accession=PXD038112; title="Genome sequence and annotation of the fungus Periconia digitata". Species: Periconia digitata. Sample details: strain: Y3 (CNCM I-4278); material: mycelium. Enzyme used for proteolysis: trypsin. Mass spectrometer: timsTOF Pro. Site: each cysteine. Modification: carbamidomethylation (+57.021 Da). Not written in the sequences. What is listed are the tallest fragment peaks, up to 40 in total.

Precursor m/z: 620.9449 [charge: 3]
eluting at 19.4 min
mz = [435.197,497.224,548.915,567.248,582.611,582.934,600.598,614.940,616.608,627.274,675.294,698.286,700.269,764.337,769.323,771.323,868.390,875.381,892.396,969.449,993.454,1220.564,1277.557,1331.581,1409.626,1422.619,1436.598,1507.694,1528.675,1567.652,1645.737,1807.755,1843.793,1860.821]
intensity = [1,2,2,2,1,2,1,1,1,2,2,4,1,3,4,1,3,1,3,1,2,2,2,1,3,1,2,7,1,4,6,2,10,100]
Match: DTHVNMAVTQHDSMFK
Certainty: high, 99%
PTMs: none
Molecular formula: C78H121N23O26S2
Mass error: -8.9 ppm
Intensity explained: 79%
Bond coverage: 11 of 15
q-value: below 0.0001
Protein match: Uncharacterized protein (PDIGIT_LOCUS14105, A0A9W4USZ3)
Fragment assignments: 627.27 [y5]; 764.34 [y6 +H]; 892.40 [y7 +Q]; 993.45 [y8 +T]; 497.22 [y8++]; 1507.69 [y13]; 567.25 [b5]; 698.29 [b6 +M]; 769.32 [b7 +A]; 868.39 [b8 +V]; 969.45 [b9 +T]; 675.29 [b12++ +QHD]; 1436.60 [b13 +S]; 1567.65 [b14 +M]; 1277.56 [y11-NH3]; 435.20 [b4-H2O]; 1331.58 [b12-H2O]; 614.94 [p-H2O+++]; 1860.82 [p]